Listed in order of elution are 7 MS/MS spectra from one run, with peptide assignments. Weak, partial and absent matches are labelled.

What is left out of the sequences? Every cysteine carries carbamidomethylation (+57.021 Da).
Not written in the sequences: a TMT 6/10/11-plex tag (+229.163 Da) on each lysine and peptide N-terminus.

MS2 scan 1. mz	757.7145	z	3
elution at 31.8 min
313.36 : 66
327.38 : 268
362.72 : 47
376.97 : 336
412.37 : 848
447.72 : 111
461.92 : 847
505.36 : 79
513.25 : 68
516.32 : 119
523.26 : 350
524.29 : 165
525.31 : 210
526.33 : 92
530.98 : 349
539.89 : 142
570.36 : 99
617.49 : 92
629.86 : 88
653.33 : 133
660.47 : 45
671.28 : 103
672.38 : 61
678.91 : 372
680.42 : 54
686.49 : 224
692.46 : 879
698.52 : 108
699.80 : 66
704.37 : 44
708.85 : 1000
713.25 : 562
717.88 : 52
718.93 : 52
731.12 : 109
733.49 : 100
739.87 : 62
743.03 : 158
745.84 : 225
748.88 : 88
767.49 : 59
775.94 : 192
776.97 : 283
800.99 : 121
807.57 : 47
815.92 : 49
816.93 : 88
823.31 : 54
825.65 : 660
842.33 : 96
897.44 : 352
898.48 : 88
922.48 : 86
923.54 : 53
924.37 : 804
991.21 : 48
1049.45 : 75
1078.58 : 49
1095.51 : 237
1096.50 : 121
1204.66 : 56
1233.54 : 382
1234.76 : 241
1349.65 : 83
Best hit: ASAGHVAVSS[Phospho]PTPETGPLQR
ID confidence: fairly high, 85%
Close rivals: ASAGHVAVSSPT[Phospho]PETGPLQR - very low, 10%
The peaks do not settle the modification site.
Fragment annotation (top candidate):
  513.25 y4
  570.36 y5
  671.28 y6
  897.44 y8
  1095.51 y10
  1349.65 y12
  516.32 b4
  653.33 b5
  327.38 b5²⁺
  376.97 b6²⁺
  823.31 b7
  412.37 b7²⁺
  922.48 b8
  461.92 b8²⁺
  505.36 b9²⁺
  678.91 b12-H2O²⁺
  842.33 b15-H2O²⁺
  539.89 b10-H3PO4²⁺ or y10-NH3²⁺
  800.99 b14²⁺ or y15-H2O²⁺
  898.48 y8 isotope
  923.54 b8 isotope
  1096.50 y10 isotope

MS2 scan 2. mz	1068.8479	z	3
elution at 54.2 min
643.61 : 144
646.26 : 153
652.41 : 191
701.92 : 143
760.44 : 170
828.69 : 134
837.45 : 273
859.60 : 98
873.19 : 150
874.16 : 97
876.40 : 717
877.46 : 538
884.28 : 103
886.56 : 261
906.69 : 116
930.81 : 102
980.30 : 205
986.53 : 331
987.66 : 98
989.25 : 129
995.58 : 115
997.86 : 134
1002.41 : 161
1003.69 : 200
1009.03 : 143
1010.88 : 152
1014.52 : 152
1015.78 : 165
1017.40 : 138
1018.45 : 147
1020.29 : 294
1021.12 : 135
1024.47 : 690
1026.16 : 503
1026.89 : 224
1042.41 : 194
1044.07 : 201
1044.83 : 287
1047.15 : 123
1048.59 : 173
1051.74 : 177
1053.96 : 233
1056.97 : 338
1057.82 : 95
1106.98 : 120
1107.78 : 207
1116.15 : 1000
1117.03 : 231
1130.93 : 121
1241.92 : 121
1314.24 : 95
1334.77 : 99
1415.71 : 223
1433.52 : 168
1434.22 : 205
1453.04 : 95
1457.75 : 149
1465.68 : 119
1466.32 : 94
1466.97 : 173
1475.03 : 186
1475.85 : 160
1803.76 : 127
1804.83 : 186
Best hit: ASEENLLSSSSVPSADRDSS[Phospho]PTTNSK
ID confidence: fairly high, 90%
Close rivals: ASEENLLSSSSVPSADRDS[Phospho]SPTTNSK - very low, 10%
The peaks do not settle the modification site.
Fragment annotation (top candidate):
  876.40 y6
  886.56 y14²⁺
  1453.04 y25²⁺
  646.26 b4
  760.44 b5
  986.53 b7
  1334.77 b11
  1803.76 b16
  1116.15 b20-H3PO4²⁺
  987.66 b7 isotope

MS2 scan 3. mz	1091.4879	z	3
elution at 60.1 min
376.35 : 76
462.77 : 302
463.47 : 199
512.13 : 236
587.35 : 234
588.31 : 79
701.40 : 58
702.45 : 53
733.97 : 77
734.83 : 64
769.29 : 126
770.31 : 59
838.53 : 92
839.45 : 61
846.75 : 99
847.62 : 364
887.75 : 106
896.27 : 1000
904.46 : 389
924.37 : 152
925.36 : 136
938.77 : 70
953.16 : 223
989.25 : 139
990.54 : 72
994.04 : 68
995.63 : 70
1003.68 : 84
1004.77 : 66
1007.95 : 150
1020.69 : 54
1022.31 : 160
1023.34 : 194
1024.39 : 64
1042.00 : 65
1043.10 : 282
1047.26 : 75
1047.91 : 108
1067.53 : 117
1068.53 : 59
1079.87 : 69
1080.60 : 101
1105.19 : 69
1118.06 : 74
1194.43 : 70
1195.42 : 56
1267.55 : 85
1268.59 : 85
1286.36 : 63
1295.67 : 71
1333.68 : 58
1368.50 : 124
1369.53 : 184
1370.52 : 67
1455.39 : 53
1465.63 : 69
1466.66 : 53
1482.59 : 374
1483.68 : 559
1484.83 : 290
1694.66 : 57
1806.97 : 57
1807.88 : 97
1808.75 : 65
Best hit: NDQDTWDYTNPNLSGQGDPGS[Phospho]NPNK
ID confidence: high, 99%
Fragment annotation:
  376.35 y1
  587.35 y3
  701.40 y4
  925.36 y6
  463.47 y6²⁺
  1022.31 y7
  512.13 y7²⁺
  1194.43 y9
  733.97 y12²⁺
  896.27 y15²⁺
  953.16 y16²⁺
  1003.68 y17²⁺
  989.25 b6
  1267.55 b8
  1368.50 b9
  1482.59 b10
  924.37 y7-H3PO4
  462.77 y7-H3PO4²⁺
  838.53 b12-H2O²⁺ or y14-H2O²⁺
  847.62 y14²⁺ or b12²⁺
  588.31 y3 isotope
  1195.42 y9 isotope
  1268.59 b8 isotope

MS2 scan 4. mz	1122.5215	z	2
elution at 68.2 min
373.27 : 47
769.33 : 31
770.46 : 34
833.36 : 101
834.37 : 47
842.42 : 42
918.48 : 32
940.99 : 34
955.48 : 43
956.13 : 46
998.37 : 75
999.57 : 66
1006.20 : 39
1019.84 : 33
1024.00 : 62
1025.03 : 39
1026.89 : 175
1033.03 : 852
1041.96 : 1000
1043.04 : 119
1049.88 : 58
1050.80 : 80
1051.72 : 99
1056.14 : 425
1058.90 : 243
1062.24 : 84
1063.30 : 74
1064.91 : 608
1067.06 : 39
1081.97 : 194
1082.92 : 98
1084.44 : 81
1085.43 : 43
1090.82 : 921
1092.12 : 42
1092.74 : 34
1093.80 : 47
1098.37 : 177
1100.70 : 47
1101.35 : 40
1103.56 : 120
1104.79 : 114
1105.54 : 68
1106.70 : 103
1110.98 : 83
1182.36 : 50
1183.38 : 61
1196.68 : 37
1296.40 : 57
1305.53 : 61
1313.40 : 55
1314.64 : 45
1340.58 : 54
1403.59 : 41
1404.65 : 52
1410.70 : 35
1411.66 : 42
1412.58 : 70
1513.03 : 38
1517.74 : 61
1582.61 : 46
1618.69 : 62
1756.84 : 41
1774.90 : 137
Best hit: NINM[Oxidation]DNDLEVLTSS[Phospho]PTR
ID confidence: low, 55%
Close rivals: NINM[Oxidation]DNDLEVLTS[Phospho]SPTR - very low, 15%; NINM[Oxidation]DNDLEVLT[Phospho]SSPTR - very low, 15%
The peaks do not settle the modification site.
Fragment annotation (top candidate):
  373.27 y3
  1411.66 y12
  833.36 b5
  1062.24 b7
  1403.59 b10
  842.42 y8-H3PO4
  1084.44 y10-H3PO4
  834.37 b5 isotope
  1085.43 y10-H3PO4 isotope

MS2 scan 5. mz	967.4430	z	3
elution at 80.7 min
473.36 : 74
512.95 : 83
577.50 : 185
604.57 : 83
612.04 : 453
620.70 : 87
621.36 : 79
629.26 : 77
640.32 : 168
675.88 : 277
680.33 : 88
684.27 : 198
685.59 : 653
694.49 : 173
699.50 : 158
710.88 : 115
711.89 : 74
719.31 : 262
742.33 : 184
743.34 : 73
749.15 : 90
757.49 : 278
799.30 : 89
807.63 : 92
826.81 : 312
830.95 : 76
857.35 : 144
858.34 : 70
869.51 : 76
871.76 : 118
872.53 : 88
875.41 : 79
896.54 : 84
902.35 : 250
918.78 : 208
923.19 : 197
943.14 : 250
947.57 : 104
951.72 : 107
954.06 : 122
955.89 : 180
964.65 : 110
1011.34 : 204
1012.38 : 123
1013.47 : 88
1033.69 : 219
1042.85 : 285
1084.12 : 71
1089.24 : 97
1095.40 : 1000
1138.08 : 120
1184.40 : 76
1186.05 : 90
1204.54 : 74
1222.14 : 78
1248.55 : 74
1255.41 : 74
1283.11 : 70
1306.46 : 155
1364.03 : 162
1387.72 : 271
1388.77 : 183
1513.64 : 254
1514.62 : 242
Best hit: DHFLGPQESFPEENASS[Phospho]PFTQAR
ID confidence: fairly high, 90%
Close rivals: DHFLGPQESFPEENAS[Phospho]SPFTQAR - very low, 5%
The peaks do not settle the modification site.
Fragment annotation (top candidate):
  719.31 y6
  1513.64 y13
  757.49 y13²⁺
  830.95 y14²⁺
  629.26 b3
  742.33 b4
  799.30 b5
  896.54 b6
  512.95 b7²⁺
  577.50 b8²⁺
  620.70 b9²⁺
  1387.72 b10
  694.49 b10²⁺
  807.63 b12²⁺
  871.76 b13²⁺
  964.65 b15²⁺
  1364.03 b22²⁺
  875.41 y8-H3PO4
  954.06 y17-H3PO4²⁺
  685.59 b10-H2O²⁺
  1204.54 b19-H2O²⁺
  743.34 b4 isotope
  1388.77 b10 isotope
  1514.62 y13 isotope

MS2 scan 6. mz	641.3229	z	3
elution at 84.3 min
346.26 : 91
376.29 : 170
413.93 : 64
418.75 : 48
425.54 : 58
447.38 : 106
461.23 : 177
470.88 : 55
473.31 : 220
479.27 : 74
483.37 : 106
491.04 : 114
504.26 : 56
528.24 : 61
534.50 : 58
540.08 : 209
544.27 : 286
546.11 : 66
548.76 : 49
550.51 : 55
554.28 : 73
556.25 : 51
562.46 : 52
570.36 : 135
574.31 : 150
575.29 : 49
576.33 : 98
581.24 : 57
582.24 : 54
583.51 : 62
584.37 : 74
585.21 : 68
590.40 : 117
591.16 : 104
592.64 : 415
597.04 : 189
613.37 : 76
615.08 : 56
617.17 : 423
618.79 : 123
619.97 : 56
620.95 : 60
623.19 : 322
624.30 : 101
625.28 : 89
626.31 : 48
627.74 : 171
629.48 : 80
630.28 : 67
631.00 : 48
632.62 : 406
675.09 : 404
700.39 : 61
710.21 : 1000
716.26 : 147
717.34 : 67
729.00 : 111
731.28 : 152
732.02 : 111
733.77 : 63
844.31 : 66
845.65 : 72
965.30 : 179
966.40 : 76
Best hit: ALSS[Phospho]PAELQAAIDGNR
ID confidence: medium, 65%
Close rivals: ALS[Phospho]SPAELQAAIDGNR - very low, 30%
The peaks do not settle the modification site.
Fragment annotation (top candidate):
  346.26 y3
  461.23 y4
  574.31 y5
  716.26 y7
  844.31 y8
  479.27 y9²⁺
  544.27 y10²⁺
  627.74 y12²⁺
  965.30 b7
  540.08 b8²⁺
  675.09 b11²⁺
  731.28 b12²⁺
  556.25 y5-H2O
  491.04 b8-H3PO4²⁺
  590.40 b10-H3PO4²⁺
  473.31 a3
  483.37 b3-H2O or b7²⁺
  570.36 b4-H3PO4 or y11-H2O²⁺
  575.29 y5 isotope
  717.34 y7 isotope
  966.40 b7 isotope

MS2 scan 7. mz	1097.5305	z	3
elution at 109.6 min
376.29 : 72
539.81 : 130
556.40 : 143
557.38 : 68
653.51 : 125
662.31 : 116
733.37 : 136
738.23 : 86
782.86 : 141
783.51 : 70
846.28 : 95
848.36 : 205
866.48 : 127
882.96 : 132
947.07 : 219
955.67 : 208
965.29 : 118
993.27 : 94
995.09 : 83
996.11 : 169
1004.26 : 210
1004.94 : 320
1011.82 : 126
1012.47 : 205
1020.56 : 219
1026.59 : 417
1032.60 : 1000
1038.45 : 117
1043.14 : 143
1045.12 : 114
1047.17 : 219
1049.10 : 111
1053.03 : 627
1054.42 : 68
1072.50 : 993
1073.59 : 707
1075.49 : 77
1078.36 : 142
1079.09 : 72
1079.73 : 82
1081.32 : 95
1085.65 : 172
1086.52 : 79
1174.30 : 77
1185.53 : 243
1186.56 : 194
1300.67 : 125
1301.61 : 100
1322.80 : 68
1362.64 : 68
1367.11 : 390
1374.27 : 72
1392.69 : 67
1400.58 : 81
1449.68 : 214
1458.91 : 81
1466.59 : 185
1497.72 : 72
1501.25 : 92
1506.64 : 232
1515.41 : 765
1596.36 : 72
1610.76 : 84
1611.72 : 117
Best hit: TRS[Phospho]PDVISSAS[Phospho]TALSQDIPEIASEALSR
ID confidence: very low, 25%
Close rivals: TRS[Phospho]PDVISSASTALS[Phospho]QDIPEIASEALSR - very low, 20%; TRS[Phospho]PDVISS[Phospho]ASTALSQDIPEIASEALSR - very low, 15%; TRS[Phospho]PDVISSAST[Phospho]ALSQDIPEIASEALSR - very low, 15%
The peaks do not settle the modification site.
Fragment annotation (top candidate):
  662.31 y6
  733.37 y7
  846.28 y8
  1072.50 y10
  1185.53 y11
  1300.67 y12
  376.29 b4²⁺
  965.29 b6
  1078.36 b7
  539.81 b7²⁺
  996.11 b16²⁺
  1053.03 b17²⁺
  1458.91 b25²⁺
  1497.72 y14-H2O
  1611.72 y15-NH3
  848.36 b5-H2O
  1392.69 b11-H3PO4
  782.86 b13-H3PO4²⁺
  882.96 b15-H3PO4²⁺
  947.07 b16-H3PO4²⁺
  1004.94 b17-H3PO4²⁺
  1174.30 b20-H3PO4²⁺
  1374.27 b24-H3PO4²⁺
  1449.68 b25-H2O²⁺
  1466.59 b26-H3PO4²⁺
  1515.41 b26²⁺ or y14
  1073.59 y10 isotope
  1186.56 y11 isotope
  1301.61 y12 isotope

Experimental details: Sampled organism(s): Homo sapiens. The study examines how short (3 h) amino acid withdrawal remodels the phosphoproteome of cytosolic and nuclear fractions of HEK293T cells. Fractionated samples from fed and starved cells were combined by TMT labelling, enriched for phosphopeptides and split into high-pH fractions. The digestion used trypsin. Acquisition details: instrument Orbitrap Fusion Lumos, fragmentation CID. Fragments were measured at unit resolution, so match them within 0.5 m/z.